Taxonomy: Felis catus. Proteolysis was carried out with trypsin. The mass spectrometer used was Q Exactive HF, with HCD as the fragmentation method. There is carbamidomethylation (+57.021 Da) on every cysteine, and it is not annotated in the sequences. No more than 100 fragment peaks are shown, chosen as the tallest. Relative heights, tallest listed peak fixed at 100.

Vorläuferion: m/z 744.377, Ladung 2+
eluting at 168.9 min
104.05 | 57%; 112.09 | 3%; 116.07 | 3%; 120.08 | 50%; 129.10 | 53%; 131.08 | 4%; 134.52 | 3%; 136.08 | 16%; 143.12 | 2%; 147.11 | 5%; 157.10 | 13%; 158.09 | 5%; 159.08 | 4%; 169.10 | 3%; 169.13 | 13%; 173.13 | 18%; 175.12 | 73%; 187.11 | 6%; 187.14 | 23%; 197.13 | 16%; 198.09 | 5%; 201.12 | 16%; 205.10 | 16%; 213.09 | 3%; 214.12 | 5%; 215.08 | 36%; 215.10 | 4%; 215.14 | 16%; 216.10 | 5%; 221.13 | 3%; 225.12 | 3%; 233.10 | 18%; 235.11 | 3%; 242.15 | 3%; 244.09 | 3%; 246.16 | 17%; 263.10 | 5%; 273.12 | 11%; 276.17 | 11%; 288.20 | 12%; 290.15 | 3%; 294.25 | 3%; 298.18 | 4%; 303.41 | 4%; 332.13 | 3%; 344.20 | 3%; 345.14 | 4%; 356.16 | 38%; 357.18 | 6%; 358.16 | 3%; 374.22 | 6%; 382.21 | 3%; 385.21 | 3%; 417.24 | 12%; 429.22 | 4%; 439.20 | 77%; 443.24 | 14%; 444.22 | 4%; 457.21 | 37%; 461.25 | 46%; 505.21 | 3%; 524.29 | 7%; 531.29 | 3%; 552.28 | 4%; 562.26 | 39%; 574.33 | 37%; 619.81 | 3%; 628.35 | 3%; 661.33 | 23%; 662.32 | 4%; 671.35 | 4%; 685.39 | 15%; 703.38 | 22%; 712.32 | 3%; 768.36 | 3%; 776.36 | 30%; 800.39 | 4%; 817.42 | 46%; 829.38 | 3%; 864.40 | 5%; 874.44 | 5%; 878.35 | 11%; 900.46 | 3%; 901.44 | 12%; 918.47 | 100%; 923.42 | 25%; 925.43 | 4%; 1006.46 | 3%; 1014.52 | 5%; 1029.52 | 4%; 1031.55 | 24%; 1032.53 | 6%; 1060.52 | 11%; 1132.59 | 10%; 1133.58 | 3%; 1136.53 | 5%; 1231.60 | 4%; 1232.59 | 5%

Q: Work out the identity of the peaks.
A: 175.12 = y1; 246.16 = y2; 374.22 = y3; 461.25 = y4; 574.33 = y5; 703.38 = y6; 817.42 = y7; 918.47 = y8; 1031.55 = y9; 1132.59 = y10; 225.12 = b2; 356.16 = b3; 457.21 = b4; 671.35 = b6; 158.09 = y1-NH3; 443.24 = y4-H2O; 444.22 = y4-NH3; 800.39 = y7-NH3; 900.46 = y8-H2O; 901.44 = y8-NH3; 1014.52 = y9-NH3; 439.20 = b4-H2O; 552.28 = b5-H2O; 768.36 = b7-NH3; 197.13 = a2; 429.22 = a4; 173.13 = LS-CO internal; 187.14 = TL-CO internal; 198.09 = TN-H2O internal; 201.12 = LS internal; 205.10 = MT-CO internal; 215.08 = MT-H2O internal; 215.14 = TL internal; 216.10 = TN internal; 233.10 = MT internal; 244.09 = NE internal; 345.14 = TNE internal; 357.18 = NEL internal; 104.05 = imm. M; 112.09 = imm. R-NH3

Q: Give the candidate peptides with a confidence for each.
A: (-17.03)-QLMTLTNELSQAR [firm, 99%]

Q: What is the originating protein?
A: FERM domain-containing protein (EZR, A0ABI7YBG6), residues 530 to 542.

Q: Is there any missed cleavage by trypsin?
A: Zero missed sites.

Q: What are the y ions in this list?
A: y1, y2, y3, y4, y5, y6, y7, y8, y9 and y10.